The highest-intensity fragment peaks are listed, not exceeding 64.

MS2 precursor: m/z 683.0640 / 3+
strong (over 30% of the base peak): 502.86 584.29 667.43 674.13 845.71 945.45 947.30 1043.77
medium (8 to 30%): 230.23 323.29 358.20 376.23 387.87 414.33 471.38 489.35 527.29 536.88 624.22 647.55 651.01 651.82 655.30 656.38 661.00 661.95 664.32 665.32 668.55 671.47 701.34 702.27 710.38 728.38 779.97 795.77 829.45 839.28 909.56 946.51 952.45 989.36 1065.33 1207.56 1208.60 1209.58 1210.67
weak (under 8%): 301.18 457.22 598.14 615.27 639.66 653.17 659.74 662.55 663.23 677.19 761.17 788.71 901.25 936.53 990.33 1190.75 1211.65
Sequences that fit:
#1 (+229.16)-QVSALTVDTEERLK(+229.16) (99%)
Formula: C83[13C]8H157N21[15N]2O29
Explained intensity: 33%
Bonds covered: 10 of 13
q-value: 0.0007
From protein: Eukaryotic translation initiation factor 4 gamma 3 (Eif4g3, Q80XI3)
Species: Mus musculus
Precursor neutral mass: 2046.170 Da
Order not fixed by the main ion series: S3-A4, V7-D8, T9-E10
Ions assigned:
502.86 → y_6^2+
1043.77 → b_8
845.71 → y_13^2+
376.23 → y_1
387.87 → y_4^2+
710.38 → b_5-H2O
829.45 → b_6
779.97 → b_12^2+
358.20 → b_1
489.35 → y_2
795.77 → y_12^2+
728.38 → b_5
471.38 → y_2-H2O
527.29 → b_3-NH3
323.29 → y_3^2+
615.27 → b_4
677.19 → prec-H2O^3+
457.22 → b_2

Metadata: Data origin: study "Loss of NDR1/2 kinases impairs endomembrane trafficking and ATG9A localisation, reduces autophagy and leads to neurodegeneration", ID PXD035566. Origin (species): Mus musculus. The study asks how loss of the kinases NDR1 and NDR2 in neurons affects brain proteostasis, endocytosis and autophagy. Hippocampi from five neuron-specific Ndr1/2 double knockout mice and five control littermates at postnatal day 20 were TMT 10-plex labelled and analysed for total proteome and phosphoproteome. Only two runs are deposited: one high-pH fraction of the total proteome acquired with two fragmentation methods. Experimental condition: strain: C57BL/6J background; material: hippocampus; time: postnatal day 20; extract: total proteome (phospho-enrichment flow-through), high-pH reversed-phase fraction; tmt mix: 5 control and 5 Ndr1/2 double knockout hippocampi; fraction: high-pH fraction 4. The digest was prepared with trypsin. Instrument: Orbitrap Eclipse (fragmentation by CID). Fragment masses are of low resolution, good to about 0.5 m/z.